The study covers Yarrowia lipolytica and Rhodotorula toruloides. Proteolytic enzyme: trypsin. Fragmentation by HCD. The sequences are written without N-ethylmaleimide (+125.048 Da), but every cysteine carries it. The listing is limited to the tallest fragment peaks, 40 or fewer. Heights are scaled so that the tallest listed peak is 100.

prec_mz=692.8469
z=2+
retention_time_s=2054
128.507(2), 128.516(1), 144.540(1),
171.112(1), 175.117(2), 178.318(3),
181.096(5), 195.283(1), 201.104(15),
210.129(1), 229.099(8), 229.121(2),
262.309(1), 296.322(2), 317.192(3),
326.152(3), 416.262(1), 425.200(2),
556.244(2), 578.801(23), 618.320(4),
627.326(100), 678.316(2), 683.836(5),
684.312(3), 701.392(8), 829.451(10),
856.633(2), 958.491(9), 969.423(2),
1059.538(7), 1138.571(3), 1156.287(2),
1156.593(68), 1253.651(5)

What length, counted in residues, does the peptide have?
13 residues long.

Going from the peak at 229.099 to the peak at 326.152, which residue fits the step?
Peak-to-peak difference 97.053; matches proline (P), residue mass 97.053.

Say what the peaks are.
175.117,y1
317.192,y3
416.262,y4
701.392,y7
829.451,y8
958.491,y9
1059.538,y10
1156.593,y11
578.801,y11++
1253.651,y12
627.326,y12++
229.099,b2
326.152,b3
556.244,b5
969.423,b9
1138.571,y11-H2O
618.320,y12-H2O++
201.104,a2
683.836,prec-H2O++
171.112,int VA
425.200,int PPTE

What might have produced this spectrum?
MPPTEQGEVVAAR
Reliability: 99%